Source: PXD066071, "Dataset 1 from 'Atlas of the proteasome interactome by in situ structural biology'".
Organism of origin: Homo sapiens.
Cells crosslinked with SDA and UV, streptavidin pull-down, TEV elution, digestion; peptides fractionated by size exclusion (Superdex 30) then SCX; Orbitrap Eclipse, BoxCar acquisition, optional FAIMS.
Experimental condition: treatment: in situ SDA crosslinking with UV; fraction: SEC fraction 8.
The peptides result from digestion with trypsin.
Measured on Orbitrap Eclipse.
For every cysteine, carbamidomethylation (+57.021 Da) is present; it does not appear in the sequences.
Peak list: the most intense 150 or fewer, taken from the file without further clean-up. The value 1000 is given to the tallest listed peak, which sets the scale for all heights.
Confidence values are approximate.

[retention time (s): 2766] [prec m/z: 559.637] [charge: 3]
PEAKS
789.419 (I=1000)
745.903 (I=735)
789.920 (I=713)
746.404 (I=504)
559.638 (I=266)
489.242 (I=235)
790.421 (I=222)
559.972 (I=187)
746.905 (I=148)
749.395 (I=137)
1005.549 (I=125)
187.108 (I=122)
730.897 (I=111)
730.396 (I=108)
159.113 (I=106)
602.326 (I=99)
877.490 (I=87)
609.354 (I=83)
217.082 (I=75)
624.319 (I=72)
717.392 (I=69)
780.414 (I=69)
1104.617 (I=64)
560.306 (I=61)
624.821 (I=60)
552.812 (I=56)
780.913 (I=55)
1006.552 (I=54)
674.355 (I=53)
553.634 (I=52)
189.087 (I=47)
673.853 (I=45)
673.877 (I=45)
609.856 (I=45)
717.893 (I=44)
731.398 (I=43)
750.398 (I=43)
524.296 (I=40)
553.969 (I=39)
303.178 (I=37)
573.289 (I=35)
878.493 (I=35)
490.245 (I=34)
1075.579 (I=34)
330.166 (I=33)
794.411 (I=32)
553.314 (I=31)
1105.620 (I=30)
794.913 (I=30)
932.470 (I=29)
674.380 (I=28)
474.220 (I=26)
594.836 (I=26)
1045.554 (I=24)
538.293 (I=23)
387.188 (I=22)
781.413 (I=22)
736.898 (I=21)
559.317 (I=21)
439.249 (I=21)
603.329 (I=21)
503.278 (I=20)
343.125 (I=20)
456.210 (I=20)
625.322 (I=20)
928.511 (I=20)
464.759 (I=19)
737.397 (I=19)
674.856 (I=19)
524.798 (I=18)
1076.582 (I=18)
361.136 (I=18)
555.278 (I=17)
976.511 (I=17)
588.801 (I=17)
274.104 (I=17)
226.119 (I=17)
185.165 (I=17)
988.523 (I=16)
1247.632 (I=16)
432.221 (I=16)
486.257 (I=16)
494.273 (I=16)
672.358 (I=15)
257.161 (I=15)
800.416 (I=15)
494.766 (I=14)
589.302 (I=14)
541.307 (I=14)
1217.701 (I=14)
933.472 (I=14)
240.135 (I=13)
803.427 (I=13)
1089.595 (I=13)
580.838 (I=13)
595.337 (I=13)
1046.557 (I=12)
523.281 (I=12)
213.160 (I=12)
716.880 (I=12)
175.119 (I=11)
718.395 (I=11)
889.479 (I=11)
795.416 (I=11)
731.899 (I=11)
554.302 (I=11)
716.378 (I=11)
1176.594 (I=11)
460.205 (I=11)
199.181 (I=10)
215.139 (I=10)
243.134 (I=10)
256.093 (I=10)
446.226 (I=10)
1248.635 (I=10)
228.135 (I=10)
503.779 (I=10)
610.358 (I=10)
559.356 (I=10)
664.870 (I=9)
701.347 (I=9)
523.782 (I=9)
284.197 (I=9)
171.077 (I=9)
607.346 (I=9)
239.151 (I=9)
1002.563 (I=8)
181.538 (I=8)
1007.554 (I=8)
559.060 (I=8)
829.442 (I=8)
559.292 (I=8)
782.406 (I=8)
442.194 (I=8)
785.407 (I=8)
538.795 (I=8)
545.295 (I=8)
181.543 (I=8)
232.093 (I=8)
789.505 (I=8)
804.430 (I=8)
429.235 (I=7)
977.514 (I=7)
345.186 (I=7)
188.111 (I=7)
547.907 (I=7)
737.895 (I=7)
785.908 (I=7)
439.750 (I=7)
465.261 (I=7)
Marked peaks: [(175.119, "y1 +R"), (303.178, "y3 +GA"), (432.221, "y4 +E"), (489.242, "y5 +G"), (602.326, "y6 +I"), (749.395, "y7 +F"), (877.490, "y8 +K"), (439.249, "y8^2+"), (1005.549, "y9 +Q"), (503.278, "y9^2+"), (1104.617, "y10 +V"), (552.812, "y10^2+"), (1217.701, "y11 +L"), (609.354, "y11^2+"), (673.877, "y12^2+ +E"), (717.392, "y13^2+ +S"), (745.903, "y14^2+ +G"), (789.419, "y15^2+ +S"), (187.108, "b2 +VS"), (460.205, "b5 +GSE"), (573.289, "b6 +L"), (672.358, "b7 +V"), (800.416, "b8 +Q"), (928.511, "b9 +K"), (464.759, "b9^2+"), (1075.579, "b10 +F"), (538.293, "b10^2+"), (594.836, "b11^2+ +I"), (716.378, "b14^2+ +GEG"), (988.523, "y9-NH3"), (494.273, "y9-H2O^2+"), (494.766, "y9-NH3^2+"), (664.870, "y12-H2O^2+"), (736.898, "y14-H2O^2+"), (780.414, "y15-H2O^2+"), (226.119, "b3-H2O"), (442.194, "b5-H2O"), (555.278, "b6-H2O"), (782.406, "b8-H2O"), (159.113, "a2"), (545.295, "a6"), (553.634, "precursor-H2O^3+"), (559.638, "precursor^3+"), (185.165, "int. LV-CO"), (189.087, "int. SE-CO"), (213.160, "int. LV"), (215.139, "int. EL-CO"), (217.082, "int. SE"), (228.135, "int. VQ"), (232.093, "int. SGS"), (243.134, "int. EL"), (256.093, "int. GSE-H2O"), (257.161, "int. QK"), (274.104, "int. GSE"), (330.166, "int. SEL"), (361.136, "int. SGSE"), (387.188, "int. GSEL"), (429.235, "int. SELV"), (188.111, "b2 13C"), (439.750, "y8^2+ 13C"), (465.261, "b9^2+ 13C"), (490.245, "y5 13C"), (503.779, "y9^2+ 13C"), (538.795, "b10^2+ 13C"), (553.314, "y10^2+ 13C"), (553.969, "precursor-H2O^3+ 13C"), (554.302, "precursor-H2O^3+ 13C2"), (559.972, "precursor^3+ 13C"), (560.306, "precursor^3+ 13C2"), (595.337, "b11^2+ 13C"), (603.329, "y6 13C"), (609.856, "y11^2+ 13C"), (610.358, "y11^2+ 13C2"), (674.380, "y12^2+ 13C"), (716.880, "b14^2+ 13C"), (717.893, "y13^2+ 13C"), (718.395, "y13^2+ 13C2"), (737.397, "y14-H2O^2+ 13C"), (737.895, "y14-H2O^2+ 13C2"), (746.404, "y14^2+ 13C"), (746.905, "y14^2+ 13C2"), (750.398, "y7 13C"), (780.913, "y15-H2O^2+ 13C"), (781.413, "y15-H2O^2+ 13C2"), (789.920, "y15^2+ 13C"), (790.421, "y15^2+ 13C2"), (878.493, "y8 13C"), (1006.552, "y9 13C"), (1007.554, "y9 13C2"), (1076.582, "b10 13C"), (1105.620, "y10 13C")]
Top candidate: VSGSELVQKFIGEGAR
Confidence: near certain, 99%
PTMs: none | Chemical formula: C73H121N21O24 | Intensity explained: 84% | Bond coverage: 15 of 15 | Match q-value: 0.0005 | From protein: 26S proteasome regulatory subunit 8 (PSMC5, P62195) | Protein positions: 214-229 | Order not fixed by the main ion series: none